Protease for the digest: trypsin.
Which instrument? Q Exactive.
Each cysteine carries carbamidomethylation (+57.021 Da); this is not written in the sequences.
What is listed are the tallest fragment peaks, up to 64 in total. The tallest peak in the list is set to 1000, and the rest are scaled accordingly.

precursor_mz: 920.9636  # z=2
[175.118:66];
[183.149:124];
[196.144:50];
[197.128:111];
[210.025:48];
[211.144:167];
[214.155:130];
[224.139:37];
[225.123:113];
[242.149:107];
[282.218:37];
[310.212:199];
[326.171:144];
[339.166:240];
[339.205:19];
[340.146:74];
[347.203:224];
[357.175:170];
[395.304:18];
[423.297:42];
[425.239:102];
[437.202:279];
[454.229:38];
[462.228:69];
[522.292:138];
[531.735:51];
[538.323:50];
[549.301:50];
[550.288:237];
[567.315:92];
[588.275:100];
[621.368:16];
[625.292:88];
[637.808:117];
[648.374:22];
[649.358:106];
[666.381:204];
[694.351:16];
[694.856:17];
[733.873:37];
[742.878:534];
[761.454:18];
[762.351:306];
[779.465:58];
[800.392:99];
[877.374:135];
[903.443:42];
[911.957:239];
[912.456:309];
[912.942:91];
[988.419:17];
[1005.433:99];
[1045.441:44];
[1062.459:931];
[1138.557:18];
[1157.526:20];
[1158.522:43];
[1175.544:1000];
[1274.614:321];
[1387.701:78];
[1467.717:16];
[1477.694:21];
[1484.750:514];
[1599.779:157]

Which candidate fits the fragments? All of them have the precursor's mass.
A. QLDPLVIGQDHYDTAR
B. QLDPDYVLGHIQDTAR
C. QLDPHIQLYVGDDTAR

Candidate A, QLDPLVIGQDHYDTAR. Matched b and y ions by option: 25 for A, 13 for B and 12 for C.

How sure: 99%
Ion assignments: y1 (175.118), y3 (347.203), y4 (462.228), y5 (625.292), y6 (762.351), y7 (877.374), y8 (1005.433), y9 (1062.459), y9^2 (531.735), y10 (1175.544), y10^2 (588.275), y11 (1274.614), y11^2 (637.808), y12 (1387.701), y12^2 (694.351), y13 (1484.750), y13^2 (742.878), y14 (1599.779), y14^2 (800.392), b2 (242.149), b3 (357.175), b4 (454.229), b5 (567.315), b6 (666.381), b7 (779.465), y8-NH3 (988.419), y9-NH3 (1045.441), y10-H2O (1157.526), y10-NH3 (1158.522), y13-NH3 (1467.717), y13-H2O^2 (733.873), b2-H2O (224.139), b2-NH3 (225.123), b3-H2O (339.166), b3-NH3 (340.146), b4-NH3 (437.202), b5-H2O (549.301), b5-NH3 (550.288), b6-H2O (648.374), b6-NH3 (649.358), b7-H2O (761.454), b13-NH3 (1477.694), a2 (214.155), precursor-H2O^2 (911.957), precursor-NH3^2 (912.456), PL-CO internal (183.149), PL internal (211.144), PLV internal (310.212), LDP internal (326.171), PLVI internal (423.297), DPLV internal (425.239), y12^2 iso1 (694.856)